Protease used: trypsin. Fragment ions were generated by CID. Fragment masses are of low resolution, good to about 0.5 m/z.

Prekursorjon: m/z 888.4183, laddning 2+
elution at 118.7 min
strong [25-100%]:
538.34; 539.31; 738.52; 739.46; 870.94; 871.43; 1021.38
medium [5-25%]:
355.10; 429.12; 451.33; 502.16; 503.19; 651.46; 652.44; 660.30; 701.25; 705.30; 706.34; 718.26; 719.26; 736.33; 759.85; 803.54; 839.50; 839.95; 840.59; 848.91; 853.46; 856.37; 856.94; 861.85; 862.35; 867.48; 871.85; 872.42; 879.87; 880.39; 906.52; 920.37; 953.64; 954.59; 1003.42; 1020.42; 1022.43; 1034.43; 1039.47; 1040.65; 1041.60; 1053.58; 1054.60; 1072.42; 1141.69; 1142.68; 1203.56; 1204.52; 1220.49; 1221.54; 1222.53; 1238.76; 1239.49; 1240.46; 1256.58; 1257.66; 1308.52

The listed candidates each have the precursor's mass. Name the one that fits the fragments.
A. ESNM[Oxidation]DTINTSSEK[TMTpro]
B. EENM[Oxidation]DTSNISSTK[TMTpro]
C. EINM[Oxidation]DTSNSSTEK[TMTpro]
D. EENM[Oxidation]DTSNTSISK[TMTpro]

D. Matched b and y ions per candidate: 2 for A, 8 for B, 1 for C and 12 for D.

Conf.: 99%
Marked peaks: {"355.10": "b3-H2O+", "451.33": "y1+", "502.16": "b4-H2O+", "503.19": "b4-NH3+", "538.34": "y2+", "539.31": "y2+ isotope", "651.46": "y3+", "652.44": "y3+ isotope", "718.26": "b6-H2O+", "719.26": "b6-NH3+", "736.33": "b6+", "738.52": "y4+", "839.50": "y5+", "920.37": "b8-NH3+", "953.64": "y6+", "1020.42": "b9-H2O+", "1021.38": "b9-NH3+", "1022.43": "b9-NH3+ isotope", "1040.65": "y7+", "1141.69": "y8+", "1220.49": "b11-H2O+", "1221.54": "b11-NH3+", "1222.53": "b11-NH3+ isotope", "1238.76": "y9-H2O+", "1256.58": "y9+", "1308.52": "b12-NH3+"}